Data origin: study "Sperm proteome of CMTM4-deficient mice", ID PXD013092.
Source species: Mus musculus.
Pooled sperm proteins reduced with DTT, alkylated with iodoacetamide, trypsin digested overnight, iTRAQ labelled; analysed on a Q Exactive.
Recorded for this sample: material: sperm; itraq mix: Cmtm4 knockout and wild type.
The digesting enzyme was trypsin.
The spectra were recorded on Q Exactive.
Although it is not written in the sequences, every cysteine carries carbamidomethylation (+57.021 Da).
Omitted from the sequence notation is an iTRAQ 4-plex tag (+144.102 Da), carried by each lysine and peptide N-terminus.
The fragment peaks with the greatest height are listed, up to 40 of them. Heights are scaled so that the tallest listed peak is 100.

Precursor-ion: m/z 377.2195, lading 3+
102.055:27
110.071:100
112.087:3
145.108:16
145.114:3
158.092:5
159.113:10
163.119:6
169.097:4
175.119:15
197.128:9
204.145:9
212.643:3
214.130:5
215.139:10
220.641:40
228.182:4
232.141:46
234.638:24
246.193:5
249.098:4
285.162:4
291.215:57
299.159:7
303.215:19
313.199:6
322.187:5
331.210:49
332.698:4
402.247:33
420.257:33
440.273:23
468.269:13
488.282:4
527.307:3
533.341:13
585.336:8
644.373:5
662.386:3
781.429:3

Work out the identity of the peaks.
291.215 (y1), 420.257 (y2), 533.341 (y3), 662.386 (y4), 232.141 (b1), 331.210 (b2), 468.269 (b3), 234.638 (b3(2+)), 299.159 (b4(2+)), 402.247 (y2-H2O), 644.373 (y4-H2O), 781.429 (y5-H2O), 313.199 (b2-H2O), 204.145 (a1), 303.215 (a2), 440.273 (a3), 102.055 (E immonium), 110.071 (H immonium), 145.108 (intact tag)

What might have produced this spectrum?
SVHELEK (0.99)

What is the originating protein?
Myosin-9 (Myh9, Q8VDD5), residues 1519 to 1525.